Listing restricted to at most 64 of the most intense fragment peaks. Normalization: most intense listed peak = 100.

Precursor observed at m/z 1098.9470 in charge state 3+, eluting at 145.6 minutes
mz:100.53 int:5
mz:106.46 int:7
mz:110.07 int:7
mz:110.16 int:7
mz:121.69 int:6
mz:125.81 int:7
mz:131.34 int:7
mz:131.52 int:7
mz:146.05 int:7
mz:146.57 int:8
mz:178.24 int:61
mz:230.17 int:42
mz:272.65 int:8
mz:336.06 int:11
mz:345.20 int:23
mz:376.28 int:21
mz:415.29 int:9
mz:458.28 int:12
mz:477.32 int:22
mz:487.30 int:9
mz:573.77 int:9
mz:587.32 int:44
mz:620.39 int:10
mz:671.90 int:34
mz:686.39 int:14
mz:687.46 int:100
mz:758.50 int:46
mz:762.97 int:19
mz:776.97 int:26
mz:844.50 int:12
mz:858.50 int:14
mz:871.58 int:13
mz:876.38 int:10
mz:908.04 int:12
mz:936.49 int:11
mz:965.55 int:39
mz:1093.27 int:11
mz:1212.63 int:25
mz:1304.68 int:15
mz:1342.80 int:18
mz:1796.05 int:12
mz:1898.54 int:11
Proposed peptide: (+229.16)-DIEVLEGK(+229.16)PIYVDC(+57.02)YGNLAPLTK(+229.16), probability 0.99
Chemical formula: C142[13C]12H247N30[15N]3O43S; Calculated monoisotopic mass: 3293.8190 Da; Precursor error: +0.1 ppm; Bonds covered: 14 of 22; Protein: Ankyrin 3 (ANK3, A0ABI7YPN3); Position in protein: 1366-1388; Protein's organism: Felis catus; Neutral mass: 3293.819 Da; Stretches of unproven order: L5-K8, P9-I10, C14-N17, P20-L21
Annotation:
mz:100.53 int:5 unknown
mz:106.46 int:7 unknown
mz:110.07 int:7 unknown
mz:110.16 int:7 unknown
mz:121.69 int:6 unknown
mz:125.81 int:7 unknown
mz:131.34 int:7 unknown
mz:131.52 int:7 unknown
mz:146.05 int:7 unknown
mz:146.57 int:8 unknown
mz:178.24 int:61 unknown
mz:230.17 int:42 intact tag
mz:272.65 int:8 unknown
mz:336.06 int:11 unknown
mz:345.20 int:23 b1
mz:376.28 int:21 y1
mz:415.29 int:9 GK(+229.16) internal
mz:458.28 int:12 b2
mz:477.32 int:22 y2
mz:487.30 int:9 unknown
mz:573.77 int:9 unknown
mz:587.32 int:44 b3
mz:620.39 int:10 unknown
mz:671.90 int:34 b8(2+)
mz:686.39 int:14 b4
mz:687.46 int:100 y4
mz:758.50 int:46 y5
mz:762.97 int:19 unknown
mz:776.97 int:26 b10(2+)
mz:844.50 int:12 unknown
mz:858.50 int:14 b11(2+)
mz:871.58 int:13 y6
mz:876.38 int:10 unknown
mz:908.04 int:12 b12(2+)
mz:936.49 int:11 unknown
mz:965.55 int:39 b13(2+)
mz:1093.27 int:11 precursor-NH3(3+)
mz:1212.63 int:25 b17(2+)
mz:1304.68 int:15 b19(2+)
mz:1342.80 int:18 b8
mz:1796.05 int:12 unknown
mz:1898.54 int:11 unknown

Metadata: The sample was prepared from Felis catus. Sample details: material: kidney cortex. The proteins had been digested by trypsin. The measurements were made on Orbitrap Fusion Lumos.